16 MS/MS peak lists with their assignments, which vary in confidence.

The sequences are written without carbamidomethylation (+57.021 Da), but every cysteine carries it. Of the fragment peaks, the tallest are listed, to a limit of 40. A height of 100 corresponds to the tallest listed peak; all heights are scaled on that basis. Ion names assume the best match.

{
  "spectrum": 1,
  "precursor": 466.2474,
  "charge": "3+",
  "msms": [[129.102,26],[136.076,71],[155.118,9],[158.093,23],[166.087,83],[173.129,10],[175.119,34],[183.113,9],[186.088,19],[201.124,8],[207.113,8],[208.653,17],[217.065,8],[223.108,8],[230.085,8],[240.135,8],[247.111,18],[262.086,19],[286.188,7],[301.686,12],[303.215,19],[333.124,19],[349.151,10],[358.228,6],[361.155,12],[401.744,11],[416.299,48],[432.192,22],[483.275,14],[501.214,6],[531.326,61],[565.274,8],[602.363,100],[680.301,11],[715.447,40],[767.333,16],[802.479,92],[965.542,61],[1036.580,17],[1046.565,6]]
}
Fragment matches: {"175.119": "y1 +R", "303.215": "y2 +K", "416.299": "y3 +I", "208.653": "y3^2", "531.326": "y4 +D", "602.363": "y5 +A", "301.686": "y5^2", "715.447": "y6 +L", "358.228": "y6^2", "802.479": "y7 +S", "401.744": "y7^2", "965.542": "y8 +Y", "483.275": "y8^2", "1036.580": "y9 +A", "247.111": "b2 +VM(+15.99)", "361.155": "b3 +N", "432.192": "b4 +A", "158.093": "y1-NH3", "286.188": "y2-NH3", "183.113": "b2-CH4SO", "173.129": "int. SL-CO", "186.088": "int. NA", "201.124": "int. SL", "262.086": "int. M(+15.99)N", "333.124": "int. M(+15.99)NA", "349.151": "int. NAY", "136.076": "Y immonium"}
Likeliest peptide: VM(+15.99)NAYSLADIKR (confident, 99%)
Modifications: oxidation on M2

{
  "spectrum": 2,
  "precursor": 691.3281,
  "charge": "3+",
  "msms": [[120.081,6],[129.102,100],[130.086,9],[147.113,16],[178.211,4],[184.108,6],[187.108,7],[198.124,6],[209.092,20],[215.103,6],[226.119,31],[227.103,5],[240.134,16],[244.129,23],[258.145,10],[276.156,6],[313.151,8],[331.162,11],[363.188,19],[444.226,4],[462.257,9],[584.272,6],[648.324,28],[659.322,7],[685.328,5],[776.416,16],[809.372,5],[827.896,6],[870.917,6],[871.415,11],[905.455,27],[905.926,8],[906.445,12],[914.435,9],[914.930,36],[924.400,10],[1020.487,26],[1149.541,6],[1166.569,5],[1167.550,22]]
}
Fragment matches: nothing assigned
Likeliest peptide: no reliable match

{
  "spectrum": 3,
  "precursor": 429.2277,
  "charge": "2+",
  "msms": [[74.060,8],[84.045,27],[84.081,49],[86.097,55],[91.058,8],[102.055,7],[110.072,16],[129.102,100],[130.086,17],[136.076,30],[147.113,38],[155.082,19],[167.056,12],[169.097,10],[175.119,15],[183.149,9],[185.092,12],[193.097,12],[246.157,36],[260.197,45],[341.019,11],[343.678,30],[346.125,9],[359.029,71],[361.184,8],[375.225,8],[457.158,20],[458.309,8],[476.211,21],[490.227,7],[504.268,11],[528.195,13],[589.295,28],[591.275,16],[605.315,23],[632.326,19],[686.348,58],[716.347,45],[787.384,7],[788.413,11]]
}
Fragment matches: nothing assigned
Likeliest peptide: unidentified

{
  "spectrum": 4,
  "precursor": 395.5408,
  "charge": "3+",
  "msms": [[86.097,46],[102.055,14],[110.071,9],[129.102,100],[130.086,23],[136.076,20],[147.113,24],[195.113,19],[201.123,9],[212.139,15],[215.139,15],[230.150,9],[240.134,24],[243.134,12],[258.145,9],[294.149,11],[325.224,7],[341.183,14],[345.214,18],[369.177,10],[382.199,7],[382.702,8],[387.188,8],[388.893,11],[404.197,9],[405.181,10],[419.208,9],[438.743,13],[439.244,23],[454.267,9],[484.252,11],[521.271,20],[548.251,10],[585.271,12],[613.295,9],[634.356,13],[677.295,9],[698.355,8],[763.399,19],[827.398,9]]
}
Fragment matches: {"147.113": "y1 +K", "294.149": "y2 +M(+15.99)", "585.271": "y4 +YQ", "698.355": "y5 +L", "827.398": "y6 +E", "129.102": "y1-H2O", "130.086": "y1-NH3", "230.150": "y2-CH4SO", "404.197": "y3-H2O", "405.181": "y3-NH3", "521.271": "y4-CH4SO", "634.356": "y5-CH4SO", "763.399": "y6-CH4SO", "201.123": "a2", "369.177": "int. EKE-H2O", "387.188": "int. EKE", "86.097": "L/I immonium", "102.055": "E immonium", "136.076": "Y immonium"}
Likeliest peptide: VEKELYQM(+15.99)K via the M+1 peak (confident, 99%)
Modifications: oxidation on M8

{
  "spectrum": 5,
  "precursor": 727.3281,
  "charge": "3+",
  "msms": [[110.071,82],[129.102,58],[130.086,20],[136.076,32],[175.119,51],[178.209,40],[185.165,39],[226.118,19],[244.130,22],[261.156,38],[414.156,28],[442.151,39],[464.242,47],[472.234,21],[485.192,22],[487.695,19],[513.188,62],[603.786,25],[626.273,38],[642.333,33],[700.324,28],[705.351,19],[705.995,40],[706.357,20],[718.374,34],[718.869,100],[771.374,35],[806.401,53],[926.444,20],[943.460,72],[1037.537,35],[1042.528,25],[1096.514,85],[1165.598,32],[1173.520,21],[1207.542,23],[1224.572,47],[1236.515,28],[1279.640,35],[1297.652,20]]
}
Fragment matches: {"261.156": "y2 +NK", "705.351": "y6", "806.401": "y7 +T", "943.460": "y8 +H", "472.234": "y8^2", "1042.528": "y9 +V", "442.151": "b4", "513.188": "b5 +A", "626.273": "b6 +I", "487.695": "b9^2 +M(+15.99)NS", "1236.515": "b11 +YV", "129.102": "y1-H2O", "130.086": "y1-NH3", "244.130": "y2-NH3", "414.156": "a4", "485.192": "a5", "110.071": "H immonium", "136.076": "Y immonium", "706.357": "y6 iso1"}
Likeliest peptide: SGCHAIM(+15.99)NSYVHTSNDKNK via the M+1 peak (confident, 99%)
Modifications: oxidation on M7

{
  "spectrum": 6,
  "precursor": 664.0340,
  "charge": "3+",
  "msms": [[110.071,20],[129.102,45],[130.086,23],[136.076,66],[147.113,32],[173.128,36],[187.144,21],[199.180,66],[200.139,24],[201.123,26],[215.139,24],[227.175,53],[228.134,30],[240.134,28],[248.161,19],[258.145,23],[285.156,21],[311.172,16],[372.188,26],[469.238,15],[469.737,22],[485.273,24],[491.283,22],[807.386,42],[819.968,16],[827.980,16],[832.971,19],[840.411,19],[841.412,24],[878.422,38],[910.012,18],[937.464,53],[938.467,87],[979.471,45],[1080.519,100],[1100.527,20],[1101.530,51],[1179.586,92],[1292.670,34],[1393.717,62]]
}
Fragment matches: nothing assigned
Likeliest peptide: none found

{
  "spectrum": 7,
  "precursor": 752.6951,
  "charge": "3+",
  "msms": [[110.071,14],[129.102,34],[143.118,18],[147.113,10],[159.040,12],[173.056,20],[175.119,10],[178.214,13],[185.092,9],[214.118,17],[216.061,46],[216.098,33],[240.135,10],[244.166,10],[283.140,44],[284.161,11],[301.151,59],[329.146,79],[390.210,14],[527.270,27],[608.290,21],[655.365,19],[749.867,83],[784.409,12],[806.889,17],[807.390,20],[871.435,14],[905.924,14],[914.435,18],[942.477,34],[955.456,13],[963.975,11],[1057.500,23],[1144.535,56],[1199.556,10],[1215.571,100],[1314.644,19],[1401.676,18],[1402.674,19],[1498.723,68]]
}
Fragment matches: {"175.119": "y1 +R", "390.210": "y3 +TN", "527.270": "y4 +H", "655.365": "y5 +K", "784.409": "y6 +E", "871.435": "y7 +S", "942.477": "y8 +A", "1057.500": "y9 +D", "1144.535": "y10 +S", "1215.571": "y11 +A", "608.290": "y11^2", "1314.644": "y12 +V", "1401.676": "y13 +S", "1498.723": "y14 +P", "749.867": "y14^2", "806.889": "y15^2 +N", "914.435": "y17^2 +NT", "963.975": "y18^2 +V", "905.924": "y17-NH3^2", "955.456": "y18-NH3^2", "185.092": "int. PS", "214.118": "int. VN", "216.098": "int. NT", "284.161": "int. PSV", "110.071": "H immonium", "807.390": "y15^2 iso1", "1402.674": "y13 iso1"}
Likeliest peptide: (+42.01)-DGIVNTNPSVASDASEKHTNR via the M+2 peak (confident, 99%)
Modifications: acetylation on the N-terminus

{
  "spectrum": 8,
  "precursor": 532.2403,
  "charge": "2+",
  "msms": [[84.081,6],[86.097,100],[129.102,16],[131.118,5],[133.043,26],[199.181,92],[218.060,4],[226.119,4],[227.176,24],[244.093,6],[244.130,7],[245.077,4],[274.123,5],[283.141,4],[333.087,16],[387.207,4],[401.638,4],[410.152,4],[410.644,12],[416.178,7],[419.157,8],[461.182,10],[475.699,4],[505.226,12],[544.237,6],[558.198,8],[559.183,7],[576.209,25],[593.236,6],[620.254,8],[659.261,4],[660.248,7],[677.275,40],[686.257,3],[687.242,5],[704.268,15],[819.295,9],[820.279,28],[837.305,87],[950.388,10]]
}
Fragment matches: {"837.305": "y7", "950.388": "y8 +I", "227.176": "b2 +II", "659.261": "y6-CH4SO", "819.295": "y7-H2O", "820.279": "y7-NH3", "199.181": "a2", "244.093": "int. DQ", "86.097": "L/I immonium"}
Likeliest peptide: IINM(+15.99)DQN(+0.98)QA (tentative, 50%); IIN(+0.98)M(+15.99)DQNQA (doubtful, 30%); IINM(+15.99)DQNQ(+0.98)A (doubtful, 15%); IINM(+15.99)DQ(+0.98)NQA (doubtful, 10%)
The site of the modification is ambiguous.

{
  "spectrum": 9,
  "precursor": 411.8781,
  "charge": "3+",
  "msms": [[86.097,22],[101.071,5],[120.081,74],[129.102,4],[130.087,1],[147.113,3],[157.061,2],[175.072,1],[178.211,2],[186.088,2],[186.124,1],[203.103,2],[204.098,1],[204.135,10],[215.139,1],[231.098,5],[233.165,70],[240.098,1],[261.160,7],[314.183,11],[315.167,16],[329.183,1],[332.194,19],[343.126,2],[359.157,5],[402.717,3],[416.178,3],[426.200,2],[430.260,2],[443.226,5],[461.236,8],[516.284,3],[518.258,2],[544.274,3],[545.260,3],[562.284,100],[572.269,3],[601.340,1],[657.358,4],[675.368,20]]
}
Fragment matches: {"147.113": "y1 +K", "332.194": "y3 +AN", "562.284": "y5 +ET", "675.368": "y6 +I", "129.102": "y1-H2O", "130.087": "y1-NH3", "314.183": "y3-H2O", "315.167": "y3-NH3", "544.274": "y5-H2O", "545.260": "y5-NH3", "657.358": "y6-H2O", "329.183": "y6-H2O^2", "186.088": "int. AN", "203.103": "int. ET-CO", "231.098": "int. ET", "416.178": "int. ETAN", "86.097": "L/I immonium"}
Likeliest peptide: DLKNSIETANK via the M+1 peak (tentative, 45%); DLKN(+0.98)SIETANK (doubtful, 30%); DLKN(+0.98)SITEANK (doubtful, 15%)

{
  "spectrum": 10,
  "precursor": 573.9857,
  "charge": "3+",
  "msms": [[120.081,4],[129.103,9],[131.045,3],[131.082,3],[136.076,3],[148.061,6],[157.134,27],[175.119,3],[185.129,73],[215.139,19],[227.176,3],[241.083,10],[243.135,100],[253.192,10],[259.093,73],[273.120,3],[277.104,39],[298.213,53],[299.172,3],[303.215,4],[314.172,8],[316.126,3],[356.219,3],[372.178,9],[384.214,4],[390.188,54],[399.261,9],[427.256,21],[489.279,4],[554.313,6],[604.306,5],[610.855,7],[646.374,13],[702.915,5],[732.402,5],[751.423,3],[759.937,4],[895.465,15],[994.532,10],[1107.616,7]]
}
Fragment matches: nothing assigned
Likeliest peptide: no reliable match

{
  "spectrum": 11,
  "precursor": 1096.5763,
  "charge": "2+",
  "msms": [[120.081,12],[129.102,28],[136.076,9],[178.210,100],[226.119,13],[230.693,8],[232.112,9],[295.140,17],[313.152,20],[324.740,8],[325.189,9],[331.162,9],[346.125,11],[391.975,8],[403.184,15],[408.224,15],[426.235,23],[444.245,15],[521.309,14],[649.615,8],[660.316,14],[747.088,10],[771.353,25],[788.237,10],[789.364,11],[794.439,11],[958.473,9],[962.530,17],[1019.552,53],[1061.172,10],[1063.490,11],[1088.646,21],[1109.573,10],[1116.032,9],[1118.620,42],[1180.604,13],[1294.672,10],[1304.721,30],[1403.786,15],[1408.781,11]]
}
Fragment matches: nothing assigned
Likeliest peptide: unassigned

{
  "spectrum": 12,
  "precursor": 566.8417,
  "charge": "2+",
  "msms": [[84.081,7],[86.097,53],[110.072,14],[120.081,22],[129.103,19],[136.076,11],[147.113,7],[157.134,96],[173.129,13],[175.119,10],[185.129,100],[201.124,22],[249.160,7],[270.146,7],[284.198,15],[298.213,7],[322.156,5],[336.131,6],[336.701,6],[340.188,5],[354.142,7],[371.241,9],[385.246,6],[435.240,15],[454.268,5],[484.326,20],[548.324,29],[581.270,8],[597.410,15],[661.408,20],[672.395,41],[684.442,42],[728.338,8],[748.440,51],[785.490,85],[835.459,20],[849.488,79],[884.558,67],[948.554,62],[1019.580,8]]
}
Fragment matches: {"175.119": "y1 +R", "322.156": "y2 +M(+15.99)", "435.240": "y3 +L", "548.324": "y4 +L", "661.408": "y5 +I", "748.440": "y6 +S", "849.488": "y7 +T", "948.554": "y8 +V", "185.129": "b2 +AI", "284.198": "b3 +V", "385.246": "b4 +T", "371.241": "y3-CH4SO", "484.326": "y4-CH4SO", "597.410": "y5-CH4SO", "684.442": "y6-CH4SO", "785.490": "y7-CH4SO", "884.558": "y8-CH4SO", "454.268": "b5-H2O", "157.134": "a2", "173.129": "int. VT-CO", "201.124": "int. VT", "86.097": "L/I immonium"}
Likeliest peptide: AIVTSILLM(+15.99)R (confident, 99%)
Modifications: oxidation on M9

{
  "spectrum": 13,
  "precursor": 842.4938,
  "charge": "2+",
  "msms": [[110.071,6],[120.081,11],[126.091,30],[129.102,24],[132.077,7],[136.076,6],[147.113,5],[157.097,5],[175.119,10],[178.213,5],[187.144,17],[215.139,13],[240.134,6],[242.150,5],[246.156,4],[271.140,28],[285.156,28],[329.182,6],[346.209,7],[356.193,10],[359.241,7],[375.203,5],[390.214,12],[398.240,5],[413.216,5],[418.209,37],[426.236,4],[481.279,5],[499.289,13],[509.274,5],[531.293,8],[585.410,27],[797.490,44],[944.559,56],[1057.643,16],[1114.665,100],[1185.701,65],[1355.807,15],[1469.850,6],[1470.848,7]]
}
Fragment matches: {"175.119": "y1 +R", "246.156": "y2 +A", "359.241": "y3 +I", "585.410": "y5 +LI", "797.490": "y7 +PD", "944.559": "y8 +F", "1057.643": "y9 +I", "1114.665": "y10 +G", "1185.701": "y11 +A", "1355.807": "y12 +K(+42.01)", "1469.850": "y13 +N", "215.139": "b2 +TL", "329.182": "b3 +N", "499.289": "b4 +K(+42.01)", "481.279": "b4-H2O", "187.144": "a2", "242.150": "int. K(+42.01)A", "285.156": "int. NK(+42.01)", "356.193": "int. NK(+42.01)A", "398.240": "int. LNK(+42.01)", "413.216": "int. NK(+42.01)AG", "120.081": "F immonium", "126.091": "K(ac)-NH3 immonium", "1470.848": "y13 iso1"}
Likeliest peptide: TLNK(+42.01)AGIFPDLIIAR (fairly confident, 90%); (+42.01)-TLNKAGIFPDLIIAR (doubtful, 5%)
The site of the modification is ambiguous.
Modifications: acetylation on K4

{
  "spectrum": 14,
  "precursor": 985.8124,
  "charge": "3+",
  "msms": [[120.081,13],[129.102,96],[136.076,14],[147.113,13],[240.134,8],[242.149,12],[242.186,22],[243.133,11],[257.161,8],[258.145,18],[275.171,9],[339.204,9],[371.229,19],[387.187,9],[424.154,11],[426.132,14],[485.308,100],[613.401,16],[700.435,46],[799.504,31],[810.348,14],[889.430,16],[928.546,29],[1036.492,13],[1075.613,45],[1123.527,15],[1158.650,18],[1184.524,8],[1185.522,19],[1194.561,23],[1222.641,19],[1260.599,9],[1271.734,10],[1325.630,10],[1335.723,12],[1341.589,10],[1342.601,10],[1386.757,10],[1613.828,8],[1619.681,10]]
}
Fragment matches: {"147.113": "y1 +K", "275.171": "y2 +Q", "485.308": "y4 +PL", "613.401": "y5 +K", "700.435": "y6 +S", "799.504": "y7 +V", "928.546": "y8 +E", "1075.613": "y9 +F", "1222.641": "y10 +M(+15.99)", "1335.723": "y11 +L", "1613.828": "y13 +YD", "242.186": "b2 +LK", "371.229": "b3 +E", "889.430": "b9", "1036.492": "b10 +F", "1123.527": "b11 +S", "1194.561": "b12 +A", "1341.589": "b13 +M(+15.99)", "1619.681": "b15 +YD", "810.348": "b15^2", "129.102": "y1-H2O", "257.161": "y2-H2O", "258.145": "y2-NH3", "1158.650": "y10-CH4SO", "1271.734": "y11-CH4SO", "1386.757": "y12-CH4SO", "242.149": "int. LQ", "339.204": "int. PLQ", "424.154": "int. M(+15.99)FE", "426.132": "int. M(+15.99)YD", "120.081": "F immonium", "136.076": "Y immonium", "1342.601": "b13 iso1"}
Likeliest peptide: LKETGSSGEFSAM(+15.99)YDLM(+15.99)FEVSKPLQK via the M+1 peak (confident, 99%)
Modifications: oxidation on M13 and oxidation on M17

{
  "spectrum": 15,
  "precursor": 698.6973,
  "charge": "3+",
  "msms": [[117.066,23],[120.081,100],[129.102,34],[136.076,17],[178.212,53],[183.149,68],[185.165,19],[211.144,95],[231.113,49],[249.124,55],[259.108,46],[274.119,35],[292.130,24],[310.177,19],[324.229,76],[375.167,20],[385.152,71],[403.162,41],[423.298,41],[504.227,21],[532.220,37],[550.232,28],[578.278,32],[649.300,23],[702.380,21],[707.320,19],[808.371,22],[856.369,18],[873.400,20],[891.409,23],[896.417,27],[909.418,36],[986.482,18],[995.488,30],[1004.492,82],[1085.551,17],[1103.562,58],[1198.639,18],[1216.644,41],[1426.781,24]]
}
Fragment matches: nothing assigned
Likeliest peptide: unknown

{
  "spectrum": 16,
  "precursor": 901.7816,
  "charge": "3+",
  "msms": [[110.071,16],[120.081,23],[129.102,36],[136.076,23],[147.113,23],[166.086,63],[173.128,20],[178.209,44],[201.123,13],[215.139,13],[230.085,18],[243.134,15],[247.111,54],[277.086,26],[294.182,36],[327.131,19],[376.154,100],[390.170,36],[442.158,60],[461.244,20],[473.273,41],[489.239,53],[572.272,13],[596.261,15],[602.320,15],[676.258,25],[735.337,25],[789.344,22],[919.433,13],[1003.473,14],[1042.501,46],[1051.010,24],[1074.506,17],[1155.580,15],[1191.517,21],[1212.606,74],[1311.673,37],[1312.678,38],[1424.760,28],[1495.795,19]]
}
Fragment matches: nothing assigned
Likeliest peptide: unassigned

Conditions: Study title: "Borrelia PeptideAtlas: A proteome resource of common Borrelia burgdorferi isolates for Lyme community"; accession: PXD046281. The sample was obtained from Borreliella burgdorferi. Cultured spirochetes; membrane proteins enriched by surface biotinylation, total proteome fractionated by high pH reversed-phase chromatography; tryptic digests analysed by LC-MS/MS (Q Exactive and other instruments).